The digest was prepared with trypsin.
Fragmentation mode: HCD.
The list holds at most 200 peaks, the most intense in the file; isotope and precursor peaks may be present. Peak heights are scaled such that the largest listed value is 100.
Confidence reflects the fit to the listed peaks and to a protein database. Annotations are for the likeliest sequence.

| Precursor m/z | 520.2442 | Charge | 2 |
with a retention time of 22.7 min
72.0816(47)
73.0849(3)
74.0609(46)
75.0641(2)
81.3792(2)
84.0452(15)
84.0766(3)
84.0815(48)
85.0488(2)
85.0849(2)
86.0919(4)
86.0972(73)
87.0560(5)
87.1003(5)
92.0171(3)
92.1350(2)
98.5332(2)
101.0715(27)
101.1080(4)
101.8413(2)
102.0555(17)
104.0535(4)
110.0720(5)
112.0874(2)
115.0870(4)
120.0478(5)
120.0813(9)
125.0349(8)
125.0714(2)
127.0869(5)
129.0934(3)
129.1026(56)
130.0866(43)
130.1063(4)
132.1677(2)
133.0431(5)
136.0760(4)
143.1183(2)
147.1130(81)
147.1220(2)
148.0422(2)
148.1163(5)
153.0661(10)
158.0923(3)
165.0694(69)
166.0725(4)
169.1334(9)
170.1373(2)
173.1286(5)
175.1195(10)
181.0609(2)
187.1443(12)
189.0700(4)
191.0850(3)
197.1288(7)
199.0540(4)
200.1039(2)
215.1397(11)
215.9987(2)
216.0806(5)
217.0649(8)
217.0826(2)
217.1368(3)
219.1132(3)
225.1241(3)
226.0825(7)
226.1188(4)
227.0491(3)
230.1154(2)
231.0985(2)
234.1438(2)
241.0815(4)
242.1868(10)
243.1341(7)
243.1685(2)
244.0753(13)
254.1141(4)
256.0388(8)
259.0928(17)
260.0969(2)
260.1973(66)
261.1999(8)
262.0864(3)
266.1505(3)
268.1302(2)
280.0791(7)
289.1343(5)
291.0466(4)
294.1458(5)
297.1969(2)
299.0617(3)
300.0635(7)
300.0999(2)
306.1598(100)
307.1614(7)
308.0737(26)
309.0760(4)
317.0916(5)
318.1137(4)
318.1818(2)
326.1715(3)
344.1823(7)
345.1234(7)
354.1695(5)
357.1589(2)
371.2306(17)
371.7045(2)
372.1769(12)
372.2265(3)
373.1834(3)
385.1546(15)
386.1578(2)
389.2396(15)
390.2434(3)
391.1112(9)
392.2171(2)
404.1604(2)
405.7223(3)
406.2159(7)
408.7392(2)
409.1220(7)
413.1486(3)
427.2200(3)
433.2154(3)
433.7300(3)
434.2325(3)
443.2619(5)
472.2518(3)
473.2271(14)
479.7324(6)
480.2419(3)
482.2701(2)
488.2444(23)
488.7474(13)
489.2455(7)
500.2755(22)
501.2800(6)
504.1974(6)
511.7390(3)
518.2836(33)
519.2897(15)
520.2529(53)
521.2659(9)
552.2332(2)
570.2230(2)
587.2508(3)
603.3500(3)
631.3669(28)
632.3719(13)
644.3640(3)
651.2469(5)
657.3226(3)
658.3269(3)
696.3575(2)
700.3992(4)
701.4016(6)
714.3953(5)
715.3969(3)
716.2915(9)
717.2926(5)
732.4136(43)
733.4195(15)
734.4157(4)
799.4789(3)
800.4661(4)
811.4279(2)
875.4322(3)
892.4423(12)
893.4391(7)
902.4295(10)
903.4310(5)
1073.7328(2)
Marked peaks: 147.1130 [y1], 260.1973 [y2], 389.2396 [y3], 518.2836 [y4], 631.3669 [y5], 732.4136 [y6], 892.4423 [y7], 308.0737 [b2], 409.1220 [b3], 651.2469 [b5], 129.1026 [y1-H2O], 130.0866 [y1-NH3], 242.1868 [y2-H2O], 243.1685 [y2-NH3], 371.2306 [y3-H2O], 500.2755 [y4-H2O], 244.0753 [b2-CH4SO], 345.1234 [b3-CH4SO], 391.1112 [b3-H2O], 504.1974 [b4-H2O], 587.2508 [b5-CH4SO], 716.2915 [b6-CH4SO], 120.0478 [a1], 280.0791 [a2], 488.2444 [prec-CH4SO 2+], 326.1715 [int(TIE-H2O)], 344.1823 [int(TIE)], 354.1695 [int(IEE-H2O)], 372.1769 [int(IEE)], 473.2271 [int(TIEE)], 74.0609 [T immonium], 84.0452 [E-H2O immonium], 84.0815 [K-NH3 immonium], 86.0972 [L/I immonium], 101.1080 [K immonium], 102.0555 [E immonium], 104.0535 [M immonium], 133.0431 [C(cam) immonium], 75.0641 [T immonium isotope], 85.0488 [E-H2O immonium isotope], 85.0849 [K-NH3 immonium isotope], 87.1003 [L/I immonium isotope], 130.1063 [y1-H2O isotope], 148.1163 [y1 isotope], 261.1999 [y2 isotope], 309.0760 [b2 isotope], 373.1834 [int(IEE) isotope], 390.2434 [y3 isotope], 488.7474 [prec-CH4SO 2+ isotope], 489.2455 [prec-CH4SO 2+ 2nd isotope], 501.2800 [y4-H2O isotope], 519.2897 [y4 isotope], 632.3719 [y5 isotope], 717.2926 [b6-CH4SO isotope], 733.4195 [y6 isotope], 893.4391 [y7 isotope]
Candidate: M[+15.9949]C[+57.0215]TIEELK
ID confidence: 99%
Molecular formula: C42H74N10O16S2; Theoretical neutral mass: 1038.4726 Da; Bond coverage: 7 of 7; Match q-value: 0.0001; Measured neutral mass: 1038.474 Da